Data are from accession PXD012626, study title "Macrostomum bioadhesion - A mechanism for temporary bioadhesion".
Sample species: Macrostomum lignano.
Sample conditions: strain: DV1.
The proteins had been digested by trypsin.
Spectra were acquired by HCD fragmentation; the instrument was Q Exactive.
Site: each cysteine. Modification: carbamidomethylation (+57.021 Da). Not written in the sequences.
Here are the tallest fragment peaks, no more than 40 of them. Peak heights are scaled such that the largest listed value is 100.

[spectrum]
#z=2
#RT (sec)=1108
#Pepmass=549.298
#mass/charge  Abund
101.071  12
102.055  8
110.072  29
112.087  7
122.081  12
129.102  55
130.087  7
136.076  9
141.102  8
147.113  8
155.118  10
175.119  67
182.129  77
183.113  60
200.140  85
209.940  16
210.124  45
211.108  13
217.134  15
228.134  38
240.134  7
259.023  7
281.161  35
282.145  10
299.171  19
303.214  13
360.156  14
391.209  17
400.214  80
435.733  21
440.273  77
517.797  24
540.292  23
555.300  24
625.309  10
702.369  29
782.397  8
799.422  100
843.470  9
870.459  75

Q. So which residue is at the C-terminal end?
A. Residue: arginine (R).

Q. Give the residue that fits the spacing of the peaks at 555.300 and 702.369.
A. The residue mass of phenylalanine (F) is 147.068, which matches the gap of 147.069.

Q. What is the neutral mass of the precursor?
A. 1096.581 Da, where the mass equals 2 times (m/z − 1.00728).

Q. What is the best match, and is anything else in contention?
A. QVAPFDHKR
Confidence: 0.99

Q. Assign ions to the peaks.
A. 175.119 = y1, 303.214 = y2, 440.273 = y3, 555.300 = y4, 702.369 = y5, 799.422 = y6, 400.214 = y6++, 870.459 = y7, 435.733 = y7++, 228.134 = b2, 299.171 = b3, 782.397 = y6-NH3, 391.209 = y6-H2O++, 210.124 = b2-H2O, 211.108 = b2-NH3, 281.161 = b3-H2O, 282.145 = b3-NH3, 101.071 = a1, 200.140 = a2, 540.292 = parent-H2O++, 360.156 = int(PFD), 625.309 = int(PFDHK), 110.072 = Imm-H, 112.087 = Imm-R-NH3

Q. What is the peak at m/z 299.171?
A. Assignment for m/z 299.171: b3, i.e. the first 3 residues (QVA), charge 1+.

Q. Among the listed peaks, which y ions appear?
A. y1, y2, y3, y4, y5, y6 and y7.

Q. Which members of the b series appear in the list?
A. b2 and b3.